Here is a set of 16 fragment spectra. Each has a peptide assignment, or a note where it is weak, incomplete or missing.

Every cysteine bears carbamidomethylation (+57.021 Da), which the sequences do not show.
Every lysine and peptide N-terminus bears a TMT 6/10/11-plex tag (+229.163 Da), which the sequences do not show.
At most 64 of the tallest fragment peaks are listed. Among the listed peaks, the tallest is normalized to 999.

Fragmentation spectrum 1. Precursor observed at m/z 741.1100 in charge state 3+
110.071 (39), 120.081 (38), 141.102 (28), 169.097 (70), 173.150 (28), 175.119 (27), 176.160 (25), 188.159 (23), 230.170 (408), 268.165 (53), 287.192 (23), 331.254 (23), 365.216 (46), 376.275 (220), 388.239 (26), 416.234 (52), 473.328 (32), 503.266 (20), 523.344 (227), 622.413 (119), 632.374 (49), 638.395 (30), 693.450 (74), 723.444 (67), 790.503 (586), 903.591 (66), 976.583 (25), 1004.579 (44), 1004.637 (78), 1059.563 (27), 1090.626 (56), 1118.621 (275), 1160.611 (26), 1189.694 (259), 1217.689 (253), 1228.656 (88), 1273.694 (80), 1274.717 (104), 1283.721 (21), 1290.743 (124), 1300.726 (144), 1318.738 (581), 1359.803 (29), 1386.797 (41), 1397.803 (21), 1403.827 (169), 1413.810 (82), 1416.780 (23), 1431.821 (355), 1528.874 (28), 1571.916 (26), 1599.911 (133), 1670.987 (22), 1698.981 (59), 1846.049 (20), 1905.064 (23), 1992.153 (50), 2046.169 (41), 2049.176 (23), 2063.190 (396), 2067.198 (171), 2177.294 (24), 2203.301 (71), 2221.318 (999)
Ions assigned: {"y1": 376.275, "y2": 523.344, "y3": 622.413, "y4": 693.450, "y5": 790.503, "y6": 903.591, "y7": 1004.637, "b1": 287.192, "b2": 416.234, "b3": 503.266, "b6": 1004.579, "b7": 1118.621, "b8": 1217.689, "b9": 1318.738, "b10": 1431.821, "b11": 1528.874, "b12": 1599.911, "b13": 1698.981, "b14": 1846.049, "b9-H2O": 1300.726, "b10-H2O": 1413.810, "a2": 388.239, "a6": 976.583, "a7": 1090.626, "a8": 1189.694, "a9": 1290.743, "a10": 1403.827, "a12": 1571.916, "a13": 1670.987, "precursor": 2221.318, "int PA-CO": 141.102, "int PA": 169.097, "int PAV": 268.165, "Imm-F": 120.081, "tag ion": 230.170}
Suggested sequence: GESSGKNVTLPAVFK 0.99
Bond coverage: 12 of 14

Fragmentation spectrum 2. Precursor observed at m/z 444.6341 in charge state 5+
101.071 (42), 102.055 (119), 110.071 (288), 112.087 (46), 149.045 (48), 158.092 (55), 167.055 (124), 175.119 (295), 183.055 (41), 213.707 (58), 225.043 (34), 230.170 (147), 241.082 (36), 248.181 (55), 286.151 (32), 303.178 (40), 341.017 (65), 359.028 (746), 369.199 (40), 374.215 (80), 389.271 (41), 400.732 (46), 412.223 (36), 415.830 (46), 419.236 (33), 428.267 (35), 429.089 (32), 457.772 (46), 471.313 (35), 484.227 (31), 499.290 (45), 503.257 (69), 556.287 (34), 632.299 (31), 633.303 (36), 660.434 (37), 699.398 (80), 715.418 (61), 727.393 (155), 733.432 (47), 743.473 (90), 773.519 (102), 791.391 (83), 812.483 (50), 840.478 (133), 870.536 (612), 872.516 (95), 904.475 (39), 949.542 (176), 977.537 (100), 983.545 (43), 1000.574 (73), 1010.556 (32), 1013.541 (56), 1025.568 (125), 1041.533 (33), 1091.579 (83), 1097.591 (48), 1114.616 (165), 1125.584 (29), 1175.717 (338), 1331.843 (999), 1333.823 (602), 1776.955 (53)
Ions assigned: {"y1": 175.119, "y3": 660.434, "b4": 791.391, "b5": 904.475, "b6": 1041.533, "y1-NH3": 158.092, "y4-CH4SO": 743.473, "y5-CH4SO": 872.516, "y6-CH4SO": 1000.574, "y7-CH4SO": 1114.616, "b4-CH4SO": 727.393, "b5-CH4SO": 840.478, "b6-CH4SO": 977.537, "b7-CH4SO": 1091.579, "a6": 1013.541, "Imm-Q": 101.071, "Imm-E": 102.055, "Imm-H": 110.071, "Imm-R-NH3": 112.087, "tag ion": 230.170}
Suggested sequence: RM[+15.9949]EELHNQEM[+15.9949]QKR 0.90
Bond coverage: 5 of 12

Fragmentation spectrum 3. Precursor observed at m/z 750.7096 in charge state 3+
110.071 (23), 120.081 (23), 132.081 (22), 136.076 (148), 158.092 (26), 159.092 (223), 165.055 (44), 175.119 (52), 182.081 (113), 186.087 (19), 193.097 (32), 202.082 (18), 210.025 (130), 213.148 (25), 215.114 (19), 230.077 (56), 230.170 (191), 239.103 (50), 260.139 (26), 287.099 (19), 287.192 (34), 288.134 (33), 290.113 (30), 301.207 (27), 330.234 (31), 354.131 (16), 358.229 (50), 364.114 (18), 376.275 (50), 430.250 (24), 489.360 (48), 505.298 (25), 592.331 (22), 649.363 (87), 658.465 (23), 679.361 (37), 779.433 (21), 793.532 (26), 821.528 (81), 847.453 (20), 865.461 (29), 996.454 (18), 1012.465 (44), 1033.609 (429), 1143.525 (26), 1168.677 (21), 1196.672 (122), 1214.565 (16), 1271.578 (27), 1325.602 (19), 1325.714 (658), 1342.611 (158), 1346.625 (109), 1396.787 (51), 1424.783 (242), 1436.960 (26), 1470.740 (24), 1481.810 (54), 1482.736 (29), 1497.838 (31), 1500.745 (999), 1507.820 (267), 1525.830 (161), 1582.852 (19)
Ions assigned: {"y1": 182.081, "y2": 239.103, "y3": 354.131, "b1": 301.207, "b2": 658.465, "b3": 821.528, "b5": 1033.609, "b6": 1196.672, "b7": 1325.714, "b8": 1424.783, "b9": 1525.830, "b9-H2O": 1507.820, "b10-H2O^2+": 847.453, "a3": 793.532, "a6": 1168.677, "a8": 1396.787, "a9": 1497.838, "int AN-CO": 158.092, "int AN": 186.087, "int ND-CO": 202.082, "int ND": 230.077, "int TW-CO": 260.139, "int NDG": 287.099, "int TW": 288.134, "Imm-Y": 136.076, "Imm-W": 159.092, "tag ion": 230.170}
Suggested sequence: AKYPDYEVTWANDGY 0.99
Bond coverage: 11 of 14

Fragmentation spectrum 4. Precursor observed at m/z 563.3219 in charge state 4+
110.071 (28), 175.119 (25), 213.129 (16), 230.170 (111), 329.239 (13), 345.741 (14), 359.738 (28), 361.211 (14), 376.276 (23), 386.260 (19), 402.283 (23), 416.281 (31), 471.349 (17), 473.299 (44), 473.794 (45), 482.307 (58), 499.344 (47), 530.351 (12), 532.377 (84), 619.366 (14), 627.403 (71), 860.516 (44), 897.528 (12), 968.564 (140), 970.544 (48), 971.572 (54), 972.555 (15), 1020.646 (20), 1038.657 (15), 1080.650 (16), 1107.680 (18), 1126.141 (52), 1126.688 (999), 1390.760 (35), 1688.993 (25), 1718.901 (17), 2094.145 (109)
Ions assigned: {"y1": 175.119, "y2": 532.377, "y5": 860.516, "b1": 361.211, "b8": 1390.760, "b11": 1718.901, "tag ion": 230.170}
Suggested sequence: MILGNKCDVNDKR 0.90
Bond coverage: 4 of 12

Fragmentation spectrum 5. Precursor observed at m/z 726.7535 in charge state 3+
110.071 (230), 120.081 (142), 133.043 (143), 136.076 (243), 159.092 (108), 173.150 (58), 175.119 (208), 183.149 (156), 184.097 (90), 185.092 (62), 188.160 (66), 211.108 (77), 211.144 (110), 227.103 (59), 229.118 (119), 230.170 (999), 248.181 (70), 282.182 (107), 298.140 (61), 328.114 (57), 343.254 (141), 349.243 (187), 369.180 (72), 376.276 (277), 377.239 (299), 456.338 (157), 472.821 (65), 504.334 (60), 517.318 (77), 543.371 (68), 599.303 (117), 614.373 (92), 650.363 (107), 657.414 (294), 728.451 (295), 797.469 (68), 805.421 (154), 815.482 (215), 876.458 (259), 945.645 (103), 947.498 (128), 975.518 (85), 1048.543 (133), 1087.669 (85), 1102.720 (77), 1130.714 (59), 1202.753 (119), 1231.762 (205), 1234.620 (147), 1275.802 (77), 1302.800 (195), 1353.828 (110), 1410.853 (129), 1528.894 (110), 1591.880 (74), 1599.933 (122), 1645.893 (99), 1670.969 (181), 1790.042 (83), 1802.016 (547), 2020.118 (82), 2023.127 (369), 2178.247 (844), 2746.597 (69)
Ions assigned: {"y1": 175.119, "y6": 650.363, "y8": 876.458, "y9": 947.498, "y10": 1048.543, "y11": 1234.620, "y12": 1591.880, "y14": 1802.016, "b1": 377.239, "b4^2+": 472.821, "b5": 1130.714, "b6": 1231.762, "b7": 1302.800, "b9": 1528.894, "b10": 1599.933, "b11": 1670.969, "a1": 349.243, "a5": 1102.720, "precursor": 2178.247, "int APE": 298.140, "int APEA": 369.180, "Imm-F": 120.081, "Imm-Y": 136.076, "Imm-W": 159.092, "tag ion": 230.170}
Suggested sequence: FPIKWTAPEAALYGR 0.99
Bond coverage: 10 of 14

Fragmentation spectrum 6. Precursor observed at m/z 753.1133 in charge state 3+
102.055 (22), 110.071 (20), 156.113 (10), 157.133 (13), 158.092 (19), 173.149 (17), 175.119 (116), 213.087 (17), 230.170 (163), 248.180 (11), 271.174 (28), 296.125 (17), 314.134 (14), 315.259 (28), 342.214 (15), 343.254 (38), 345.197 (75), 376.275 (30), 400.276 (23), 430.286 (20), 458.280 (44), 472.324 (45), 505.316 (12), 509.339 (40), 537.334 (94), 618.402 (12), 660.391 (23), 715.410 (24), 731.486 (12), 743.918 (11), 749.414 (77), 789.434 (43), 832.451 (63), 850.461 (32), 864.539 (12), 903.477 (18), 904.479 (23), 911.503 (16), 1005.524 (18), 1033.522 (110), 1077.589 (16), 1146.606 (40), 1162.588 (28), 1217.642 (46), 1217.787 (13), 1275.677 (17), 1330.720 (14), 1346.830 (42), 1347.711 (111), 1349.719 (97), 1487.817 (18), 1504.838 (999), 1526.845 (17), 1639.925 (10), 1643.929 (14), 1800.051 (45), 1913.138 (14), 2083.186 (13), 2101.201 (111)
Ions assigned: {"y1": 376.275, "y2": 505.316, "y3": 618.402, "y4": 731.486, "y6": 1217.787, "y7": 1346.830, "y12": 1800.051, "y13": 1913.138, "b1": 345.197, "b2": 458.280, "b7": 911.503, "b10": 1526.845, "b11": 1639.925, "a2": 430.286, "Imm-E": 102.055, "tag ion": 230.170}
Suggested sequence: DLPGALDEKELIEK 0.90
Bond coverage: 8 of 13

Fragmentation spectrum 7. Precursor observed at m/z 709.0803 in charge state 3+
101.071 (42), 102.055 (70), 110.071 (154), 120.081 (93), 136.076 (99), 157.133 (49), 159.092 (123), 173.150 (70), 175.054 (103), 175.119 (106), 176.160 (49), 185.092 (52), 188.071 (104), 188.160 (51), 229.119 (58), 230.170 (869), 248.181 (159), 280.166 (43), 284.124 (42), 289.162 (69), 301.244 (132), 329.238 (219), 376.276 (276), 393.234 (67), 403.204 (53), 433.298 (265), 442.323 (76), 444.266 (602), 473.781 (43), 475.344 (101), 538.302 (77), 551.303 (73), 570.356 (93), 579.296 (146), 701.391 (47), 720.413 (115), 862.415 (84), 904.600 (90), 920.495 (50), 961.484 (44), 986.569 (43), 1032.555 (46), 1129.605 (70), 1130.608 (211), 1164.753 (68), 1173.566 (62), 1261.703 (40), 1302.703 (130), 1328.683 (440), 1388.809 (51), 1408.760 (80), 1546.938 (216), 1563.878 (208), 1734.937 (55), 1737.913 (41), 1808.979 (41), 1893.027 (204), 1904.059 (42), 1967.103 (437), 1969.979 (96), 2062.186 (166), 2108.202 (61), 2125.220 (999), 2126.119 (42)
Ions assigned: {"y1": 376.276, "y2": 433.298, "y4": 904.600, "y6": 1164.753, "y10": 1546.938, "b1": 393.234, "b3": 579.296, "b6": 862.415, "b7": 961.484, "a3": 551.303, "precursor": 2125.220, "Imm-E": 102.055, "Imm-F": 120.081, "Imm-Y": 136.076, "tag ion": 230.170}
Suggested sequence: YGEPGEVFINKGK 0.99
Bond coverage: 7 of 12

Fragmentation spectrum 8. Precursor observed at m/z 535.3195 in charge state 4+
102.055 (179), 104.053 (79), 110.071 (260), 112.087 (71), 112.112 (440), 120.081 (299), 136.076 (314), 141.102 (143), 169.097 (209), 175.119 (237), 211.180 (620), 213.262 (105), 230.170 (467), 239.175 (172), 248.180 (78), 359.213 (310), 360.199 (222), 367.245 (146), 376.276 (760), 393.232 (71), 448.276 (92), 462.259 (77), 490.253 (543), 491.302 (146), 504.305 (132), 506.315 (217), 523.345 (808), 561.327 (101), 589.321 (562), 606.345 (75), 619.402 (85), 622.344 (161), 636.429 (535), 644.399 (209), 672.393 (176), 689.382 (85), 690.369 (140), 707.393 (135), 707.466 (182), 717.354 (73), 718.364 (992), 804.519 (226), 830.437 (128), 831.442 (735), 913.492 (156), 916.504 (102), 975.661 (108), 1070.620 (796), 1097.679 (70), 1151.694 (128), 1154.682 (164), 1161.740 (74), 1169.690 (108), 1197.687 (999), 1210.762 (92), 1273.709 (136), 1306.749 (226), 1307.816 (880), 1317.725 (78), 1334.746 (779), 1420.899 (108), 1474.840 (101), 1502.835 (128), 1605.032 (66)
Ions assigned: {"y1": 376.276, "y2": 523.345, "y3": 636.429, "y4": 707.466, "y5": 804.519, "y7": 1097.679, "y8": 1210.762, "y9": 1307.816, "y10": 1420.899, "b1": 359.213, "b2": 490.253, "b3": 589.321, "b4": 718.364, "b5": 831.442, "b8": 1197.687, "b9": 1334.746, "b11": 1502.835, "y2-NH3": 506.315, "y3-NH3": 619.402, "b9-NH3": 1317.725, "b10-H2O^2+": 707.393, "a2": 462.259, "a3": 561.327, "a4": 690.369, "a8": 1169.690, "a9": 1306.749, "a11": 1474.840, "int PA-CO": 141.102, "int PA": 169.097, "int PLR": 367.245, "int PLRH": 504.305, "int PLRHPA": 672.393, "Imm-E": 102.055, "Imm-M": 104.053, "Imm-H": 110.071, "Imm-R-NH3": 112.087, "Imm-F": 120.081, "tag ion": 230.170}
Suggested sequence: EMVELPLRHPALFK 0.99
Bond coverage: 13 of 13

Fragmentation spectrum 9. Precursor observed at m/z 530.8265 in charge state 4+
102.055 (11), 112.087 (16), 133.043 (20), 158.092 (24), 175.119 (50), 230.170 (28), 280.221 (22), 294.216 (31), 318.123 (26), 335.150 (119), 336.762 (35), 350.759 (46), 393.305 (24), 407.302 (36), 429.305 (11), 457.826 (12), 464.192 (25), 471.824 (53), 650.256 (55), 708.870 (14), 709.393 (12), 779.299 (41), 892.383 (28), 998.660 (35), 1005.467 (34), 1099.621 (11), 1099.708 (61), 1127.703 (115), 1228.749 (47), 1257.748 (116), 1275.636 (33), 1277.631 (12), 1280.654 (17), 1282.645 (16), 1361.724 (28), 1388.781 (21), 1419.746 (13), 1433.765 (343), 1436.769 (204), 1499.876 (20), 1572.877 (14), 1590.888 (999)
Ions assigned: {"y1": 175.119, "b1^2+": 294.216, "b2^2+": 350.759, "y1-NH3": 158.092, "Imm-E": 102.055, "Imm-R-NH3": 112.087, "tag ion": 230.170}
Suggested sequence: KLEDLQQFQKR 0.90
Bond coverage: 3 of 10

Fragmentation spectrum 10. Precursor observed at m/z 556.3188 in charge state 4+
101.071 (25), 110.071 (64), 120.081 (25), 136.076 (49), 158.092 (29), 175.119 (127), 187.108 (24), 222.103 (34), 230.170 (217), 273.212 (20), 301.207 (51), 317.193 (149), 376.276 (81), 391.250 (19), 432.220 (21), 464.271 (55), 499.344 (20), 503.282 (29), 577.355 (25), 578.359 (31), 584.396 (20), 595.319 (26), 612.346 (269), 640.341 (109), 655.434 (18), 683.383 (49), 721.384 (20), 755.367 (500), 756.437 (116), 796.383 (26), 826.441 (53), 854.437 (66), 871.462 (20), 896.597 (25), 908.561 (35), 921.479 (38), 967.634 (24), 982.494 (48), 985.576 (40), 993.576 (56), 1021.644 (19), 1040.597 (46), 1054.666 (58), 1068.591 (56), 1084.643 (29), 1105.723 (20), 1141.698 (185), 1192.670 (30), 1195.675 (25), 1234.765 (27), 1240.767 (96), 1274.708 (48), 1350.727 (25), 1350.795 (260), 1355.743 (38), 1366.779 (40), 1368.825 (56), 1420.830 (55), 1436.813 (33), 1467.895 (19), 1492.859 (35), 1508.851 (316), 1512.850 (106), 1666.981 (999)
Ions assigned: {"y1": 376.276, "y3": 896.597, "y4": 967.634, "y5": 1054.666, "y6": 1141.698, "y7": 1240.767, "y8": 1368.825, "y9": 1467.895, "b2": 503.282, "b3": 640.341, "b4": 755.367, "b5": 854.437, "b6": 982.494, "a3": 612.346, "a5": 826.441, "Imm-Q": 101.071, "Imm-H": 110.071, "Imm-Y": 136.076, "tag ion": 230.170}
Suggested sequence: SWHDVQVSSAYKK 0.99
Bond coverage: 10 of 12

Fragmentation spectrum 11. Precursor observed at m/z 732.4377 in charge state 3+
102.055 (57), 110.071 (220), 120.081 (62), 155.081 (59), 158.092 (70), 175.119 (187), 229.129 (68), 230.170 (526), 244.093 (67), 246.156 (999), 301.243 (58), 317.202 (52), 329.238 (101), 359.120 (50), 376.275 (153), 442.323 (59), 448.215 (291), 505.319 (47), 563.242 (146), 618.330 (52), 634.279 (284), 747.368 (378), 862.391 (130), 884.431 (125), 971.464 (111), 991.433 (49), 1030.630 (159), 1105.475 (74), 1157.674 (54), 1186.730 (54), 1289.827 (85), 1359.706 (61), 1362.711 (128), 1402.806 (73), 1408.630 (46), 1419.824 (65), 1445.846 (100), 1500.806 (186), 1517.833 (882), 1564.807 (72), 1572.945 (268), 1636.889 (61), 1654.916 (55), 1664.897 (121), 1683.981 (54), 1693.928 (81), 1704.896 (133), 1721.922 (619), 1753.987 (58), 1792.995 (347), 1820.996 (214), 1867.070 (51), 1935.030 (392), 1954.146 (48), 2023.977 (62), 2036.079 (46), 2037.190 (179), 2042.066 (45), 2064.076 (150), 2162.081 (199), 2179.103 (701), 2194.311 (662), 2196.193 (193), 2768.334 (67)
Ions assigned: {"y1": 376.275, "y11": 1654.916, "y12": 1753.987, "y13": 1867.070, "b1": 329.238, "b2": 442.323, "a1": 301.243, "Imm-E": 102.055, "tag ion": 230.170}
Suggested sequence: VIVGGSSEYKINNK 0.90
Bond coverage: 4 of 13

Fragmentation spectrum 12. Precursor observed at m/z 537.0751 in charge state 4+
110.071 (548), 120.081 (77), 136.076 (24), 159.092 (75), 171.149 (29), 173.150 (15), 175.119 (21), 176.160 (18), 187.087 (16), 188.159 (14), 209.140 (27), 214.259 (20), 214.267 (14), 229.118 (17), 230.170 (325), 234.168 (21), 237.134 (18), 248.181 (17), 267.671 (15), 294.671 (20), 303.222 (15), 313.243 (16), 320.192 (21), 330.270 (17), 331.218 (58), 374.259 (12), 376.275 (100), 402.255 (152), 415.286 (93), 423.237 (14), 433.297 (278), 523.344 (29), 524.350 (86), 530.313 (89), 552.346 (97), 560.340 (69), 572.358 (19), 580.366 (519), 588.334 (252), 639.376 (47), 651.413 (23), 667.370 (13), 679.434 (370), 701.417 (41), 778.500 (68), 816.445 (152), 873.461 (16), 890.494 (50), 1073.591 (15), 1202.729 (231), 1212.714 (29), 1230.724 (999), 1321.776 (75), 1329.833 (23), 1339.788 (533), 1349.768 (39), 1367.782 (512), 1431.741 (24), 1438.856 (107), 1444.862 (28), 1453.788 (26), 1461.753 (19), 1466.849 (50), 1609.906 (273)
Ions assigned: {"y1": 376.275, "y2": 433.297, "y3": 580.366, "y4": 679.434, "y5": 778.500, "y8": 1329.833, "y9": 1444.862, "b1": 331.218, "b2": 402.255, "b3": 588.334, "b4": 701.417, "b5": 816.445, "b6": 873.461, "b7": 1230.724, "b8": 1367.782, "b9": 1466.849, "y2-H2O": 415.286, "b7-H2O": 1212.714, "b8-H2O": 1349.768, "a1": 303.222, "a2": 374.259, "a3": 560.340, "a7": 1202.729, "a8": 1339.788, "a9": 1438.856, "int HV-CO": 209.140, "int LD": 229.118, "int HV": 237.134, "int DGK": 530.313, "int GKH": 552.346, "int GKHV": 651.413, "int DGKH": 667.370, "Imm-H": 110.071, "Imm-F": 120.081, "Imm-W": 159.092, "tag ion": 230.170}
Suggested sequence: TAWLDGKHVVFGK 0.99
Bond coverage: 12 of 12

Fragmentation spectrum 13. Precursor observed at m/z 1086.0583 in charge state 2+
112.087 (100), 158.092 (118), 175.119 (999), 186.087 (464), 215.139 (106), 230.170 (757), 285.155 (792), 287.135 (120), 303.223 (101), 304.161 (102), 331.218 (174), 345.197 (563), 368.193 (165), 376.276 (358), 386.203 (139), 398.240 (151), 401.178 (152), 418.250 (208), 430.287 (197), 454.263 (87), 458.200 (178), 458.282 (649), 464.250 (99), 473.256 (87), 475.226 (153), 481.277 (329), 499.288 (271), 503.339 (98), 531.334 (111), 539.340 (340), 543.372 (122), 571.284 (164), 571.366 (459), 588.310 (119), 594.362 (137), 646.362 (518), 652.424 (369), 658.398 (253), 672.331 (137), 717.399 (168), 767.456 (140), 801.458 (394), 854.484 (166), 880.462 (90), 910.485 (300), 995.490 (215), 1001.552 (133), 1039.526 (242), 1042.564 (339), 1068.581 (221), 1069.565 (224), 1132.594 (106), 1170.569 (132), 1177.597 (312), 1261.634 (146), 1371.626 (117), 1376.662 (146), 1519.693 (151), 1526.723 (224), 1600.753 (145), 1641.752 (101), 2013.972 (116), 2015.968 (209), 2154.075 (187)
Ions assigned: {"y1": 376.276, "y2": 539.340, "y3": 652.424, "y4": 767.456, "y5": 854.484, "y6": 1001.552, "y7": 1132.594, "y8": 1261.634, "y9": 1376.662, "y11": 1600.753, "b1": 345.197, "b2": 458.282, "b3": 571.366, "b4": 658.398, "b6": 910.485, "b7": 1039.526, "b8": 1170.569, "b11": 1519.693, "a2": 430.287, "a3": 543.372, "tag ion": 230.170}
Suggested sequence: DLISHDEMFSDIYK 0.99
Bond coverage: 13 of 13

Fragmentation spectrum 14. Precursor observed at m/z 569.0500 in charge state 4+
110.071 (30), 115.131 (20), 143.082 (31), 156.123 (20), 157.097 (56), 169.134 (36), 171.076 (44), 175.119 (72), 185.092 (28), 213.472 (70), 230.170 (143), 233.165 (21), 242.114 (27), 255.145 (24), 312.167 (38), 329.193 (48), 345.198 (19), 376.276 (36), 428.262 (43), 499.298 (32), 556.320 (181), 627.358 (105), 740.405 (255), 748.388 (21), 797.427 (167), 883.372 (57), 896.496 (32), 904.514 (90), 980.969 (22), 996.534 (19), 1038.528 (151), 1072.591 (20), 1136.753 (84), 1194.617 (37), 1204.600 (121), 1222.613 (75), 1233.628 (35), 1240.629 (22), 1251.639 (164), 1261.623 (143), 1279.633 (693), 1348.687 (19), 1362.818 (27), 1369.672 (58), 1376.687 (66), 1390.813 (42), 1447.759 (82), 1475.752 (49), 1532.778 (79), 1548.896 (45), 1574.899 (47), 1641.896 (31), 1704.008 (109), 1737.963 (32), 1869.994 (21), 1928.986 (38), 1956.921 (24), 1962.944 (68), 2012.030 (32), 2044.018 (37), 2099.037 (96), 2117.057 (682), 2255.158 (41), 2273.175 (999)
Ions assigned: {"y1": 175.119, "y7": 883.372, "y8": 1240.629, "y9": 1369.672, "y12": 1928.986, "b1": 345.198, "b4": 904.514, "b6": 1390.813, "b8": 1574.899, "b9": 1737.963, "b11": 2012.030, "y8-H2O": 1222.613, "a6": 1362.818, "precursor": 2273.175, "tag ion": 230.170}
Suggested sequence: DKSDEKPSYCNSR 0.90
Bond coverage: 8 of 12

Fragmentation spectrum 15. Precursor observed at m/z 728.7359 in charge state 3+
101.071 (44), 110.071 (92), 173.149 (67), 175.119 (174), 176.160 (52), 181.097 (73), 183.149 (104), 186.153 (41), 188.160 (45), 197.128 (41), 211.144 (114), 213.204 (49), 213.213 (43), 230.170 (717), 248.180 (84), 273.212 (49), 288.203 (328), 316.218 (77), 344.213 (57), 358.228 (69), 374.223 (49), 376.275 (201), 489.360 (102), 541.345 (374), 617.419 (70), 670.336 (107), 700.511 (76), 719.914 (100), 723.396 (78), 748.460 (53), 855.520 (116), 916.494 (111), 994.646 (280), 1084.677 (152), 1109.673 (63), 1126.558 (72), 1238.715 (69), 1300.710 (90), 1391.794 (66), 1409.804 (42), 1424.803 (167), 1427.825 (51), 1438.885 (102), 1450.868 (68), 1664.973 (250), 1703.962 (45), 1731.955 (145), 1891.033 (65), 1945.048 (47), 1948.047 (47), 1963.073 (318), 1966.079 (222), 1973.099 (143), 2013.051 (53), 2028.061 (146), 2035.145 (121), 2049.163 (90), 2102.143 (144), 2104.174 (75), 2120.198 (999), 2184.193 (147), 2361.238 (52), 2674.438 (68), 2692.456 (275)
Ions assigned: {"y1": 376.275, "y4": 994.646, "y5": 1109.673, "y6": 1238.715, "y8": 1450.868, "b1": 344.213, "b4-CH4SO": 670.336, "b8-CH4SO": 1126.558, "a1": 316.218, "precursor": 2184.193, "Imm-Q": 101.071, "tag ion": 230.170}
Suggested sequence: NM[+15.9949]QDLVEDFKNK 0.90
Bond coverage: 6 of 11

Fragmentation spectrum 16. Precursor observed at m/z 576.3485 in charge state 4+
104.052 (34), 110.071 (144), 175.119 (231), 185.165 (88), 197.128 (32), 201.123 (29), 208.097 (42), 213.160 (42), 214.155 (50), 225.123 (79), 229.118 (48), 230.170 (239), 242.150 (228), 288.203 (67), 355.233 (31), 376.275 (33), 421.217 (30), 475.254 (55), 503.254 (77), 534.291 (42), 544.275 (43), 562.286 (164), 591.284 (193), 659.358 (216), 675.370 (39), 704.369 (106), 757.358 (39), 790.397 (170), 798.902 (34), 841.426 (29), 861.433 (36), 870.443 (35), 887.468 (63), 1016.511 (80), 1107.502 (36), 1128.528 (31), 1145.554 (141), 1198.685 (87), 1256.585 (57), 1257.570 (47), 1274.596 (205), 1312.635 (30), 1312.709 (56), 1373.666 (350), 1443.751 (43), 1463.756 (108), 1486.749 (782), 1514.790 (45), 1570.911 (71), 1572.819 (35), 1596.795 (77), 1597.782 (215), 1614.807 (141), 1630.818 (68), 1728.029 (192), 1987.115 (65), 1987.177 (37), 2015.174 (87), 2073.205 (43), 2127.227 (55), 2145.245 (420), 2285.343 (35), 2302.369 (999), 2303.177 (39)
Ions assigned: {"y1": 175.119, "y2": 288.203, "b11": 2015.174, "a11": 1987.177, "precursor": 2302.369, "tag ion": 230.170}
Suggested sequence: SLEQLQKENKELR 0.60 / another sequence or form 0.40

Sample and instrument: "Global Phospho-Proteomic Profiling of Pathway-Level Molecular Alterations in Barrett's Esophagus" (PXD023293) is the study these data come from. Source organism: Homo sapiens. Proteolysis: trypsin. Spectra from Q Exactive HF-X. Fragment m/z values are singly charged equivalents where a charge could be assigned, and as recorded otherwise.